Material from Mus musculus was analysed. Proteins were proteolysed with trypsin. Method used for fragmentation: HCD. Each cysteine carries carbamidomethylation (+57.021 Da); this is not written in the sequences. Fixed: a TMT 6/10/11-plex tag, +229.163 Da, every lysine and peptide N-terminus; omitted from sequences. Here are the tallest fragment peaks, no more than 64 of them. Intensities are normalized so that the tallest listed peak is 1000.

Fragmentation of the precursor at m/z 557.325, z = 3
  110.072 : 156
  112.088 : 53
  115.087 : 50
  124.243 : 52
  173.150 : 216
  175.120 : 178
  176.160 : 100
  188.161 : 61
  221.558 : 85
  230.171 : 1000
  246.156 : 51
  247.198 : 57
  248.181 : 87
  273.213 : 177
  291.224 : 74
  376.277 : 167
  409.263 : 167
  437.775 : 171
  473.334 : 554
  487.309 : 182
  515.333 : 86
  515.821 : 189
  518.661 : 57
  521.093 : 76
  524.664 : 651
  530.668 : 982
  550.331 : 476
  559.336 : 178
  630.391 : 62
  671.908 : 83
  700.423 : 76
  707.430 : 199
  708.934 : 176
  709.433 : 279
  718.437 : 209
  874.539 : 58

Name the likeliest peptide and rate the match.
TKEGVGS(+79.97)PK, confident, 99%

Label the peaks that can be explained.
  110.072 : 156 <n/a>
  112.088 : 53 <n/a>
  115.087 : 50 <n/a>
  124.243 : 52 <n/a>
  173.150 : 216 <n/a>
  175.120 : 178 <n/a>
  176.160 : 100 <n/a>
  188.161 : 61 <n/a>
  221.558 : 85 <n/a>
  230.171 : 1000 <intact tag>
  246.156 : 51 <n/a>
  247.198 : 57 <n/a>
  248.181 : 87 <n/a>
  273.213 : 177 <n/a>
  291.224 : 74 <n/a>
  376.277 : 167 <y_1+>
  409.263 : 167 <b_3++>
  437.775 : 171 <b_4++>
  473.334 : 554 <y_2+>
  487.309 : 182 <b_5++>
  515.333 : 86 <n/a>
  515.821 : 189 <b_6++>
  518.661 : 57 <n/a>
  521.093 : 76 <n/a>
  524.664 : 651 <p-H3PO4+++>
  530.668 : 982 <n/a>
  550.331 : 476 <b_7-H3PO4++>
  559.336 : 178 <n/a>
  630.391 : 62 <n/a>
  671.908 : 83 <n/a>
  700.423 : 76 <n/a>
  707.430 : 199 <n/a>
  708.934 : 176 <n/a>
  709.433 : 279 <n/a>
  718.437 : 209 <n/a>
  874.539 : 58 <b_4+>

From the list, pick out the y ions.
y1 and y2.

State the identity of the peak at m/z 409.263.
The annotation at m/z 409.263 is b_3++, which stands for the first 3 residues (TKE), charge 2+.